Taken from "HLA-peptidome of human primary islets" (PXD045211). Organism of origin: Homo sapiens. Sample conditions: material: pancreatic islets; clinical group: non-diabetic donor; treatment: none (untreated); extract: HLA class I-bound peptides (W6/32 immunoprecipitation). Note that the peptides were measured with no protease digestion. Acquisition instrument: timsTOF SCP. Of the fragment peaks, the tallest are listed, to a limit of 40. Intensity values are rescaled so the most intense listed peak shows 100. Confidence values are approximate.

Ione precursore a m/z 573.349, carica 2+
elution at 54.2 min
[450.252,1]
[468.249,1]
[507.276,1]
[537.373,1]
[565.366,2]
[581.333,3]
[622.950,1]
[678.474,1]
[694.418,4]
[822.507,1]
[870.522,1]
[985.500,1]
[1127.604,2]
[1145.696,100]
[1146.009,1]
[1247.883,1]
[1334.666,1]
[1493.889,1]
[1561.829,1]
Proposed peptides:
1. [Gln->pyro-Glu]-QVLKIIASYK	90%
Molecular formula: C55H92N12O14
Monoisotopic mass: 1144.6856 Da
Matched intensity: 90%
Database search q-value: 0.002
Species: Homo sapiens
Peak identities: y4-H2O (450.252) | y4 (468.249) | a5 (537.373) | b5 (565.366) | y5 (581.333) | b6 (678.474) | y6 (694.418) | y7 (822.507) | precursor (1145.696)